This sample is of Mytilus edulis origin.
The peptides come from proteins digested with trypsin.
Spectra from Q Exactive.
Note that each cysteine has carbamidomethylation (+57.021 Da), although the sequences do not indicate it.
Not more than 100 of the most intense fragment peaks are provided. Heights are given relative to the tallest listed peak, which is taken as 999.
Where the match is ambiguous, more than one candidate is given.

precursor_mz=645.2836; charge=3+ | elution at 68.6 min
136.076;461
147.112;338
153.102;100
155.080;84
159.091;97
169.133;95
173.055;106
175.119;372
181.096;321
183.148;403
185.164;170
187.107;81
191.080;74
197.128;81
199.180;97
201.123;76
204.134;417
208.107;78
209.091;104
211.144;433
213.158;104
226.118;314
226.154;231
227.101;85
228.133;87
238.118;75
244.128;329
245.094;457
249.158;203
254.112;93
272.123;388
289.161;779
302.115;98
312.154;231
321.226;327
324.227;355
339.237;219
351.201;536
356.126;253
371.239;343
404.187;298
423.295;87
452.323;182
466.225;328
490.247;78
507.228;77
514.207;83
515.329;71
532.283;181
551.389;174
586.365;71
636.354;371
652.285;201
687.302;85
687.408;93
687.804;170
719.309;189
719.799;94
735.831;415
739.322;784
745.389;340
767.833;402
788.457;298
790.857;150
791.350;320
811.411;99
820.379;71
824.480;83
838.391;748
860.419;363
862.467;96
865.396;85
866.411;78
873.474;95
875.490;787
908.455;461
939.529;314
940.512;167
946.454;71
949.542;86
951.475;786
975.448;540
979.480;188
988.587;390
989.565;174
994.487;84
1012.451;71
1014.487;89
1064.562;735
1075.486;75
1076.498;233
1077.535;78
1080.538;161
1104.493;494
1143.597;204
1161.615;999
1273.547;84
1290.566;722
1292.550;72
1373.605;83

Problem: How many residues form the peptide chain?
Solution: Number of residues: 17.

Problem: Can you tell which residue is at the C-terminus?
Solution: That is arginine (R).

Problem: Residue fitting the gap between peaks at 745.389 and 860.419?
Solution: That is a gap of 115.030, so it matches aspartate (D) (residue mass 115.027).

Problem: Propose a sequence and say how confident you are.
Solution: DGVQPM(+15.99)WEDDVNKDGGR
Certainty: confident, 99%

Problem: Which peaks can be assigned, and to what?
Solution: Imm-W 159.091, b2+ 173.055, y1+ 175.119, a3+ 244.128, b3-H2O+ 254.112, b3+ 272.123, y3+ 289.161, y4+ 404.187, y5+ 532.283, y12-CH4SO++ 687.302, y12++ 719.309, y13-CH4SO++ 735.831, y7+ 745.389, y13++ 767.833, y8+ 860.419, y9+ 975.448, y10+ 1104.493, y11-NH3+ 1273.547, y11+ 1290.566, y12-CH4SO+ 1373.605

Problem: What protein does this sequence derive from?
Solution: EIF4E (MEDL_13119, A0A8S3QVG6), residues 99 to 115.

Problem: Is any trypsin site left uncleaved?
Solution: The number of missed sites is 1: after K13.

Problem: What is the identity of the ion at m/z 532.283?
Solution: The ion y5+ accounts for m/z 532.283: the last 5 residues (KDGGR), charge 1+.

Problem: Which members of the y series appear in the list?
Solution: y1, y3, y4, y5, y7, y8, y9, y10, y11, y12 and y13.